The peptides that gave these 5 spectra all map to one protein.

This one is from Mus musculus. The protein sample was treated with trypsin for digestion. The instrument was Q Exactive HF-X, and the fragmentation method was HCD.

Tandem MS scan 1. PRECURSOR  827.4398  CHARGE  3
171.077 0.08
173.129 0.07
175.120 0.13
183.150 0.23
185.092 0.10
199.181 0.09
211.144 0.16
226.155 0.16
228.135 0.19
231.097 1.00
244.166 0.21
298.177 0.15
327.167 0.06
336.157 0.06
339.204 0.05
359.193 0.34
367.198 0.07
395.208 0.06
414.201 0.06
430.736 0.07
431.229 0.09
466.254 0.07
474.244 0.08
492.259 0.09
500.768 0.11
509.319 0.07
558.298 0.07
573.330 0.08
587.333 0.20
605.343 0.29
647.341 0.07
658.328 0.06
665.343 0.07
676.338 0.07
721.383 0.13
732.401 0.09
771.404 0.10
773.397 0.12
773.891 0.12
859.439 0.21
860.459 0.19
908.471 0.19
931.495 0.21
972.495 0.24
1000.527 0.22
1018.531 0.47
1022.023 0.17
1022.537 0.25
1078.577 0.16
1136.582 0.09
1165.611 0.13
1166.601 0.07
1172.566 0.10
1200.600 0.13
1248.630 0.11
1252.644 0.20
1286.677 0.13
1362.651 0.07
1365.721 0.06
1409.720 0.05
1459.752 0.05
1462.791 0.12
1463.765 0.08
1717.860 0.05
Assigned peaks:
231.097: y2
359.193: y3
573.330: y5
908.471: y8
1078.577: y10
1165.611: y11
1252.644: y12
1365.721: y13
1462.791: y14
211.144: b2
605.343: b6
860.459: b9
430.736: b9^2
931.495: b10
466.254: b10^2
1018.531: b11
558.298: b12^2
1459.752: b16
395.208: y7-18^2
1022.537: y21-18^2
587.333: b6-18
771.404: b8-18
1000.527: b11-18
500.768: b11-18^2
721.383: b16-18^2
183.150: a2
185.092: internal-PS
226.155: internal-KP
298.177: internal-SPL
327.167: internal-PSAA
336.157: internal-TSF
414.201: internal-PSAAS
492.259: internal-PHASV
First choice: LPHASVPSAASPLSSGLTSFTLKPD (prob. 99%)

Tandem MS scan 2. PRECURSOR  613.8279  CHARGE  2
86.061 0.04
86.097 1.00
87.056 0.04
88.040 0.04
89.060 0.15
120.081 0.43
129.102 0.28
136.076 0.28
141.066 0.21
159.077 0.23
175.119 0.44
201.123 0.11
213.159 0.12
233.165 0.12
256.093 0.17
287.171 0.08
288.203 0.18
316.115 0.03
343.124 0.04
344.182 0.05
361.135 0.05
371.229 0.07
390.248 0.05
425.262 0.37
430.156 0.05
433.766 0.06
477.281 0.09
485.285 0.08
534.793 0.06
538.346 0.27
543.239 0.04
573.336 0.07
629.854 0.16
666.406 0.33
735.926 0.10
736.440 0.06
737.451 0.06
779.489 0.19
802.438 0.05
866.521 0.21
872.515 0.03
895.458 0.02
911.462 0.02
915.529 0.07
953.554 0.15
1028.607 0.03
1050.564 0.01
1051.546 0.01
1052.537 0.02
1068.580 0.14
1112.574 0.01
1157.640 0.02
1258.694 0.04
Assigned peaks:
175.119: y1
288.203: y2
425.262: y3
538.346: y4
666.406: y5
779.489: y6
390.248: y6^2
866.521: y7
433.766: y7^2
953.554: y8
477.281: y8^2
1068.580: y9
534.793: y9^2
159.077: b2
361.135: b4
1052.537: b10
1050.564: y9-18
1051.546: y9-17
141.066: b2-18
256.093: b3-18
343.124: b4-18
430.156: b5-18
543.239: b6-18
201.123: internal-SL
86.097: imm(L/I)
88.040: imm(D)
First choice: GTDSSLQIHLR (prob. 99%)

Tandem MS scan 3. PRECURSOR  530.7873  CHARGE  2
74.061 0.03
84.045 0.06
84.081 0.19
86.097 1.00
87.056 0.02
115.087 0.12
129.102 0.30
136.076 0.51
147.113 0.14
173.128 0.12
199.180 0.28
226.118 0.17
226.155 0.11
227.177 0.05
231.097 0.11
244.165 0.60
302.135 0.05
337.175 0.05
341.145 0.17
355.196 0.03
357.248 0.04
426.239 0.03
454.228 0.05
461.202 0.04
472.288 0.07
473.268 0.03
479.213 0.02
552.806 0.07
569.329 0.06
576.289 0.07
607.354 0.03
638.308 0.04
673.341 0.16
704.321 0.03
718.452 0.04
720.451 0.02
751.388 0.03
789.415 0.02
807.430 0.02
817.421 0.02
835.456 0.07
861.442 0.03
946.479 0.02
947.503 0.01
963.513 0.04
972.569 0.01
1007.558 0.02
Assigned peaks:
147.113: y1
244.165: y2
357.248: y3
835.456: y7
963.513: y8
226.118: b2
341.145: b3
454.228: b4
704.321: b6
129.102: y1-18
226.155: y2-18
946.479: y8-17
479.213: internal-DISY
84.045: imm(Q-17)
84.081: imm(K-17)
86.097: imm(L/I)
136.076: imm(Y)
First choice: PQDISYLPK (prob. 99%)

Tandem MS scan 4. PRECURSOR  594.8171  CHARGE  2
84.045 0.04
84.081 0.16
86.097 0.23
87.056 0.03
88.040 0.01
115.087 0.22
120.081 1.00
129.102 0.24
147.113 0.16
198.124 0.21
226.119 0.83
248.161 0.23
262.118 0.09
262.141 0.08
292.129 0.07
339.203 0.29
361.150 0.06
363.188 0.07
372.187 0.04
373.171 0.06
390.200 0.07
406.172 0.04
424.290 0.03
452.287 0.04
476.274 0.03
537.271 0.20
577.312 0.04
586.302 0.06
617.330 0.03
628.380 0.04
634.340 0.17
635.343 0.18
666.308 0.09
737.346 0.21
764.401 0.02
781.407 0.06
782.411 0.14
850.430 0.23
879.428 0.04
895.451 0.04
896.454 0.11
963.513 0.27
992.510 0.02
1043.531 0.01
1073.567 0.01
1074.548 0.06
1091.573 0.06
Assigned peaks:
147.113: y1
262.141: y2
390.200: y3
537.271: y4
666.308: y5
737.346: y6
850.430: y7
963.513: y8
1091.573: y9
226.119: b2
339.203: b3
452.287: b4
129.102: y1-18
372.187: y3-18
373.171: y3-17
1073.567: y9-18
1074.548: y9-17
635.343: b6-17
782.411: b7-17
198.124: a2
424.290: a4
586.302: precursor-17^2
84.045: imm(E-18)
84.081: imm(K-17)
86.097: imm(L/I)
88.040: imm(D)
120.081: imm(F)
First choice: PQLLAEFQDK (prob. 99%)

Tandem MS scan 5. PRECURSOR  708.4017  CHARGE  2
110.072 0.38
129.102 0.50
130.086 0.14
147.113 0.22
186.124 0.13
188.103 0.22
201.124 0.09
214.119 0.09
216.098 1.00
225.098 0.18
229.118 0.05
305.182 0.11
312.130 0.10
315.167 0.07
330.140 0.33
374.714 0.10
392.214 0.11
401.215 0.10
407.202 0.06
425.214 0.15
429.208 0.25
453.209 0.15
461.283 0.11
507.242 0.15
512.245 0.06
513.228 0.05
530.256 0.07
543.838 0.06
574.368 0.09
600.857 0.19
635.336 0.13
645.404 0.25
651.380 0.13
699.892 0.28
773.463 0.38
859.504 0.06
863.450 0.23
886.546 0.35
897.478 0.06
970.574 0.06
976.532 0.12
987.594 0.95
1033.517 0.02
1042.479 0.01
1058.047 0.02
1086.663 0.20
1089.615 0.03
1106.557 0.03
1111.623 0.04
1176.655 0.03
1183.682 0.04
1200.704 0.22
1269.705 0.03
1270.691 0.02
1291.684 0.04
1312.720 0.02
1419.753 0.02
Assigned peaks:
147.113: y1
305.182: y3
461.283: y4
574.368: y5
645.404: y6
773.463: y7
886.546: y8
987.594: y9
1086.663: y10
543.838: y10^2
1200.704: y11
600.857: y11^2
651.380: y12^2
216.098: b2
330.140: b3
429.208: b4
530.256: b5
1111.623: b10
129.102: y1-18
130.086: y1-17
970.574: y9-17
1183.682: y11-17
312.130: b3-18
512.245: b5-18
513.228: b5-17
188.103: a2
401.215: a4
699.892: precursor-17^2
186.124: internal-NV-28
201.124: internal-VT
214.119: internal-NV
315.167: internal-TNV
First choice: NTNVTLQALRGTK (prob. 99%)

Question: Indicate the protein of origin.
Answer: Sal-like protein 4 (Sall4, Q8BX22).

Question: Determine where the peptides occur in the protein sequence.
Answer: PQDISYLPK (160-168), NTNVTLQALRGTK (173-185), LPHASVPSAASPLSSGLTSFTLKPD (295-319), GTDSSLQIHLR (397-407), PQLLAEFQDK (444-453).

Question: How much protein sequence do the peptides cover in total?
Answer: Coverage: 68 of 1067 residues, 6%.